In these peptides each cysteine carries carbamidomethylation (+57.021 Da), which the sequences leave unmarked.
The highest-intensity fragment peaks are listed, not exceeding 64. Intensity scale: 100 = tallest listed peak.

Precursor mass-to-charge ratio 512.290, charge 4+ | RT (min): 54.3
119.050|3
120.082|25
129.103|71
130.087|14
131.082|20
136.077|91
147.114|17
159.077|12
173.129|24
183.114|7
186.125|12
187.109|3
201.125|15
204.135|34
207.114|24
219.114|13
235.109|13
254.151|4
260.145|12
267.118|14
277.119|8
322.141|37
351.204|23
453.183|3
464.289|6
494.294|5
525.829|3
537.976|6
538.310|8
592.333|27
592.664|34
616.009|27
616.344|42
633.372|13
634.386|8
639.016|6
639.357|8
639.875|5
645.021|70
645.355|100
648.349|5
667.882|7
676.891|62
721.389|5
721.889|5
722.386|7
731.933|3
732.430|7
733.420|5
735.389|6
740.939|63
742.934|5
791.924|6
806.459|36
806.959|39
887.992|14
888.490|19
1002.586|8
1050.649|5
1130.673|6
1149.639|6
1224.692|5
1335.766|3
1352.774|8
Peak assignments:
y1: 147.11
y2: 204.14
y3: 351.20
y4: 464.29
y9: 1050.65
y9^2: 525.83
y11^2: 633.37
y12: 1352.77
y12^2: 676.89
y13^2: 740.94
y13^3: 494.29
y14^2: 806.46
y14^3: 537.98
y15^2: 887.99
y15^3: 592.33
y16^3: 616.01
y17^3: 645.02
b2: 201.13
b13^2: 735.39
b14^2: 791.92
y1-H2O: 129.10
y1-NH3: 130.09
y2-H2O: 186.13
y2-NH3: 187.11
y12-H2O^2: 667.88
y13-H2O^2: 731.93
y13-NH3^2: 732.43
b2-H2O: 183.11
b3-H2O: 254.15
a2: 173.13
internal SA-CO: 131.08
internal SA: 159.08
internal AY-CO: 207.11
internal AY: 235.11
internal MK: 260.15
internal SAY: 322.14
internal SAYM: 453.18
imm(F): 120.08
imm(Y): 136.08
y14^3+i: 538.31
y15^3+i: 592.66
y16^3+i: 616.34
y17^3+i: 645.36
y14^2+i: 806.96
y15^2+i: 888.49
Sequence: ISAYMKSSQFLRGLLFGK - near certain, 99%
PTMs: none | Chemical formula: C95H152N24O24S | Matched intensity: 90% | Source protein: Glutathione S-transferase Mu 5 (GSTM5, P46439) | Location: 194-211 | Species: Homo sapiens | Observed mass: 2045.131 Da | Stretches of unproven order: S8-Q9, F10-G13

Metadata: Species of origin: Homo sapiens. Digestion enzyme: trypsin. Fragmentation was done with HCD.